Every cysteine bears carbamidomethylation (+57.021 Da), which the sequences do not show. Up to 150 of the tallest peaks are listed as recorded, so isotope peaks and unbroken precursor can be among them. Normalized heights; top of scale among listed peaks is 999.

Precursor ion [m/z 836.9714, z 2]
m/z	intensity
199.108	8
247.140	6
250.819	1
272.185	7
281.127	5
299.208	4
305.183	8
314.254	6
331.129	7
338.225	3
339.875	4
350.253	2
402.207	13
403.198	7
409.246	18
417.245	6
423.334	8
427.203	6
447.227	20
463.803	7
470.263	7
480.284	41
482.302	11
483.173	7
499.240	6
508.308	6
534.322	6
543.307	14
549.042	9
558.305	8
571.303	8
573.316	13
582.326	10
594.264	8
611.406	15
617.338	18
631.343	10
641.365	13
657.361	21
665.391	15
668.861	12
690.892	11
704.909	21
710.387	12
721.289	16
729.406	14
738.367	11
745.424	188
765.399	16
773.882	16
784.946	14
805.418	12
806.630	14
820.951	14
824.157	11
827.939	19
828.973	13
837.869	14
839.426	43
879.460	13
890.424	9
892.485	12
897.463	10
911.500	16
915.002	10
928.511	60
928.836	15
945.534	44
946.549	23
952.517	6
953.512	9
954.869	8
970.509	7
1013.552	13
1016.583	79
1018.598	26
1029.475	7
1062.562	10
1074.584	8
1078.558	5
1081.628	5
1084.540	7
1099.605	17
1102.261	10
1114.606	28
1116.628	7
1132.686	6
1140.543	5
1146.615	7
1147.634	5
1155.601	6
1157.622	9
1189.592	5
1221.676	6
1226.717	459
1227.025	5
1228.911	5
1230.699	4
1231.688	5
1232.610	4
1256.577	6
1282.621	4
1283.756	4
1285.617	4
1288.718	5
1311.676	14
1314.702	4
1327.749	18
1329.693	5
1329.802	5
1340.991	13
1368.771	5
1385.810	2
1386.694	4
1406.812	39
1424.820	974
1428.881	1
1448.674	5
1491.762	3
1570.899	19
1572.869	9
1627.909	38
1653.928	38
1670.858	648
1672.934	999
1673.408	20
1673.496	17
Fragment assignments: 305.183 y3 +TGK; 745.424 y7; 945.534 y8 +K(lac); 1016.583 y9 +A; 1226.717 y11 +PI; 1327.749 y12 +T; 1424.820 y13 +P; 447.227 b4; 657.361 b6 +PI; 928.511 b8 +AK(lac); 1221.676 b11 +PPV; 1368.771 b12 +F; 631.343 y6-17; 1406.812 y13-18; 710.387 b7-18; 911.500 b8-17; 1672.934 precursor; 199.108 int PT; 409.246 int PTPI; 480.284 int PTPIA
Likeliest peptide: TFPTPIAK(lac)PPVFTGK
Posterior probability: 0.40

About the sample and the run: The sample derives from Mus musculus. The study asks whether protein lactylation drives the transition from acute kidney injury to chronic kidney disease in mice. Severe and moderate ischemic AKI models (35 or 25 min bilateral renal ischemia) were compared, and the lactylome of kidney tissue was profiled over time after injury. Experimental condition: material: kidney. Peptides were produced with trypsin as the protease. The measurements were made on timsTOF Pro. Fragment peaks have been charge-reduced to 1+ wherever their charge could be determined.